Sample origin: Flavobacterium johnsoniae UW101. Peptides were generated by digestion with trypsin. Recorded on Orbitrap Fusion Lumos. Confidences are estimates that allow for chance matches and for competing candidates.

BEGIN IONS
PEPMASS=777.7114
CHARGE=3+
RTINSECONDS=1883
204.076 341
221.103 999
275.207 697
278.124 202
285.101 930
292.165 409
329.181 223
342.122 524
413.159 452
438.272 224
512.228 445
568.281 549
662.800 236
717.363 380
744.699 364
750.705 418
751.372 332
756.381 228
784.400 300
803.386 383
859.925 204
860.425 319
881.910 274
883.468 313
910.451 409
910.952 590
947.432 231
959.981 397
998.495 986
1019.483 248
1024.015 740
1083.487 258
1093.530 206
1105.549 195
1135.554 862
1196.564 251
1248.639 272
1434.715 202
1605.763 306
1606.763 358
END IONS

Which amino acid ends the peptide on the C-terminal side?
The residue is lysine (K).

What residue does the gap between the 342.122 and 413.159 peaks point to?
The gap amounts to 71.037; the matching residue is alanine (A) at residue mass 71.037.

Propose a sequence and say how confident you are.
1) M(ox)HGAVTLGDGGALHDVTNMYKK (high, 99%)

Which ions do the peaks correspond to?
275.207 y2+, 438.272 y3+, 784.400 y6+, 883.468 y7+, 998.495 y8+, 1135.554 y9+, 568.281 y9++, 1248.639 y10+, 717.363 y13++, 1605.763 y15+, 803.386 y15++, 859.925 y16++, 910.451 y17++, 959.981 y18++, 1024.015 y20++, 285.101 b2+, 342.122 b3+, 413.159 b4+, 512.228 b5+, 1083.487 b12+, 1196.564 b13+, 881.910 b18++, 947.432 b19++, 221.103 b2-CH4SO+, 278.124 b3-CH4SO+, 1019.483 b12-CH4SO+, 756.381 precursor-CH4SO+++, 292.165 internal YK, 329.181 internal GAVT, 860.425 y16++ M+1, 910.952 y17++ M+1, 1606.763 y15+ M+1

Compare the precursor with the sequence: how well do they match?
Since the calculated m/z is 777.7122, the error works out to -1.0 ppm.

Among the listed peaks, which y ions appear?
y2, y3, y6, y7, y8, y9, y10, y13, y15, y16, y17, y18 and y20.

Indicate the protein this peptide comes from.
Aminopeptidase (Fjoh_1152, A5FKT5), residues 109 to 130.